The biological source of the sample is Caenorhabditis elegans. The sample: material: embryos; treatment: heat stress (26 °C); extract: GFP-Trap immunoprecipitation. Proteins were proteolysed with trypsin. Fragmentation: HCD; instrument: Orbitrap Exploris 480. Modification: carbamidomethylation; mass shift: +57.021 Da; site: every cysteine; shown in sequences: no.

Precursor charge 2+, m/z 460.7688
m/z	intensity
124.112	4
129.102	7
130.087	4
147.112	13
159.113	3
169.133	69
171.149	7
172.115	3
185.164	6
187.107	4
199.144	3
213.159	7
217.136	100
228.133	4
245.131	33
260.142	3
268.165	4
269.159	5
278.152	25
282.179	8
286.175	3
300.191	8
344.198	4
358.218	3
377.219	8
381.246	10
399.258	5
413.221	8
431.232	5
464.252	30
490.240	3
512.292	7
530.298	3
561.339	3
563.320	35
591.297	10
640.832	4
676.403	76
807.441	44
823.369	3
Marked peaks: 147.112: y1, 278.152: y2, 377.219: y3, 464.252: y4, 563.320: y5, 676.403: y6, 807.441: y7, 245.131: b2, 358.218: b3, 129.102: y1-H2O, 130.087: y1-NH3, 260.142: y2-H2O, 217.136: a2, 159.113: int VS-CO, 185.164: int IV-CO, 187.107: int VS, 213.159: int IV, 268.165: int VSV-H2O, 282.179: int IVS-H2O, 286.175: int VSV, 300.191: int IVS, 344.198: int MIV, 399.258: int IVSV, 431.232: int MIVS
Sequence: IMIVSVMK [0.99]
Molecular formula: C41H77N9O10S2 | Monoisotopic mass: 919.5235 Da | Source protein: UDP-Glucose Glycoprotein glucosylTransferase (uggt-1, Q9GPA0) | Position in protein: 1219-1226 | Taxon: Caenorhabditis elegans | Precursor neutral mass: 919.523 Da